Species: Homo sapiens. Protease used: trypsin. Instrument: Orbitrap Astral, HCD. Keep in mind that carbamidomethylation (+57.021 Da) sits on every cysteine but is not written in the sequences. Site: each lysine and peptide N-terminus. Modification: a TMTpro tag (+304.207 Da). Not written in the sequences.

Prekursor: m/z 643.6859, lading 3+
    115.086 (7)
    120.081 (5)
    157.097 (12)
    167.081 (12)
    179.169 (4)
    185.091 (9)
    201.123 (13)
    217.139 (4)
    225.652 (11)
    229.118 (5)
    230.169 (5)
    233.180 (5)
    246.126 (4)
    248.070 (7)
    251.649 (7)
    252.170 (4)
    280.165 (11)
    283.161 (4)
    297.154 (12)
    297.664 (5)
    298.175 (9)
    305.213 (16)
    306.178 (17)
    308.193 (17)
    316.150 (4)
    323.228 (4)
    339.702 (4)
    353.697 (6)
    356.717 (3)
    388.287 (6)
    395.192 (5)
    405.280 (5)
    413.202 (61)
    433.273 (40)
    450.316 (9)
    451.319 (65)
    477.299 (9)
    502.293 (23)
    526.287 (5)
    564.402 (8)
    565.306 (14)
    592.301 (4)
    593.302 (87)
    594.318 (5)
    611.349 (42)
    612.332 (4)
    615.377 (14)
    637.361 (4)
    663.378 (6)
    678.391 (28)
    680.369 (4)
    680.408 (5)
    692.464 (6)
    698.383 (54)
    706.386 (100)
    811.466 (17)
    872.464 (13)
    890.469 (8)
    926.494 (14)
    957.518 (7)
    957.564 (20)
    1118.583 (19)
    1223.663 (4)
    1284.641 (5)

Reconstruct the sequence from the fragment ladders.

The 3+ precursor at m/z 643.6859 corresponds to a neutral mass of 1928.036 Da.

Reading from the C-terminal end, the y series starts at water plus a proton (19.018):
y1 451.319: +432.301 = K(+304.21)
y2 611.349: +160.030 = C(+57.02)
y3 698.383: +87.034 = S
y4 811.466: +113.083 = L/I
y5 926.494: +115.028 = D
y? 1223.663: +297.169 = an open gap
Last y ion to MH+: 705.38 = an open gap

Start at 1.007 (a proton) and follow the b series from the N-terminus:
b1 433.273: +432.266 = Q with the terminal +304.21
b2 593.302: +160.029 = C(+57.02)
b3 706.386: +113.084 = L/I
b5 890.469: +184.083 = a gap consistent with P + S
b7 1118.583: +228.114 = a gap consistent with D + L/I, or E + V

Between the cleavages of b 890.469 and y 926.494, by the precursor mass: 113.09 = L/I

Result: QCL<gap 184.083>LDLSCK, incomplete where a mass is shown. Leu and Ile weigh the same, so both are written L.

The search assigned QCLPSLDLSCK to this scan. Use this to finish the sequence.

Gap 184.083 -> PS (184.085)
Its calculated mass is 1928.036 Da, and the precursor gives 1928.036.

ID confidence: 99%
Matched peaks: {"int. PS-CO": 157.10, "int. PS-H2O": 167.08, "int. PS": 185.09, "int. SL": 201.12, "int. LD": 229.12, "int. SC": 248.07, "int. LPS-H2O": 280.17, "y2-NH3++": 297.66, "int. LPS": 298.18, "intact tag": 305.21, "y2++": 306.18, "int. SLD": 316.15, "a1+": 405.28, "int. PSLD": 413.20, "b1+": 433.27, "y1+": 451.32, "int. PSLDL": 526.29, "a2+": 565.31, "b2+": 593.30, "y2-NH3+": 594.32, "y2+": 611.35, "y8++": 612.33, "a3+": 678.39, "y3-H2O+": 680.37, "y3+": 698.38, "b3+": 706.39, "y4+": 811.47, "b5-H2O+": 872.46, "b5+": 890.47, "y5+": 926.49, "b7+": 1118.58, "y8+": 1223.66}